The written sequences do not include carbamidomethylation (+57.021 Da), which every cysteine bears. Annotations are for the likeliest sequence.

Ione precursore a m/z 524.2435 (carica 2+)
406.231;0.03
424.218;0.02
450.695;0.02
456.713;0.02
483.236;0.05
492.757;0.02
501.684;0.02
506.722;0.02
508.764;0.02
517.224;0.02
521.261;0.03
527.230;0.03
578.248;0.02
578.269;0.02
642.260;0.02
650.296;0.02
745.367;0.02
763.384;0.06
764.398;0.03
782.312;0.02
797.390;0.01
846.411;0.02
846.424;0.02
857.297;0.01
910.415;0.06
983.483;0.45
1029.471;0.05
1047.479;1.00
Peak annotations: 406.231 = y(4); 521.261 = y(5); 527.230 = b(4); 642.260 = b(5); 650.296 = y(6); 745.367 = y(7)-H2O; 763.384 = y(7); 782.312 = b(7)-H2O; 846.424 = y(8)-CH4SO; 910.415 = y(8); 1047.479 = parent
Top candidate: HM(+15.99)LEDGTTK
Est. probability: 0.90
Formula: C42H70N12O17S
Share of listed intensity explained: 61%
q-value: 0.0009
From protein: Uncharacterized protein (A0A6M4B796)
Precursor neutral mass: 1046.472 Da

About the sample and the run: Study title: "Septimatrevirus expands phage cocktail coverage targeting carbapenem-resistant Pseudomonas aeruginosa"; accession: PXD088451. Protein cleavage by trypsin. Mass spectrometer used: timsTOF HT.